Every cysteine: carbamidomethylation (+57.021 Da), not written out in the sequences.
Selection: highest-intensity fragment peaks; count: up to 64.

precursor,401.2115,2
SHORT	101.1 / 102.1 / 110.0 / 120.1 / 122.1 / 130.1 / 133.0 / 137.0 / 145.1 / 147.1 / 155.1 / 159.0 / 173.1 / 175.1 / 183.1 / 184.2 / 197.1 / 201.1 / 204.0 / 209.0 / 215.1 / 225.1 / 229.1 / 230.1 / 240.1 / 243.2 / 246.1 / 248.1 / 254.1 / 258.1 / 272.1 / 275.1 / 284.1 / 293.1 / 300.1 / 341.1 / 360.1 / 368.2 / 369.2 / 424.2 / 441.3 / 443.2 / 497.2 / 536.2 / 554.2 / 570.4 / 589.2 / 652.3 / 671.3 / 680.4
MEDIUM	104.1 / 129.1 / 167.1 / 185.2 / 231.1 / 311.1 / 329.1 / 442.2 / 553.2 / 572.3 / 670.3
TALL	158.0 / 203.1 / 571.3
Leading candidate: MVEIGSR[+10.0083] (high, 99%)
Modifications: a heavy SILAC label on R7 | Molecular formula: C26[13C]6H58N6[15N]4O11S | Calculated mass: 800.4090 Da | Precursor error: -0.7 ppm | Matched intensity: 56% | Species: Homo sapiens | Measured neutral mass: 800.408 Da | Order not shown by the fragments: none
Annotation:
a2+ 203.1
y5+ 571.3
y4+ 442.2
y1+ 185.2
y6+ 670.3
y3+ 329.1
y3-H2O+ 311.1
y5-H2O+ 553.2
y1-H2O+ 167.1
b2+ 231.1
y5+ iso1 572.3
y2-H2O+ 254.1
y4-H2O+ 424.2
y6+ iso1 671.3
y4+ iso1 443.2
y2+ 272.1
b3+ 360.1
a6+ 589.2

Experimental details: The origin of the sample is Homo sapiens. Data acquired on Orbitrap Fusion. Fragment masses are of low resolution, good to about 0.5 m/z.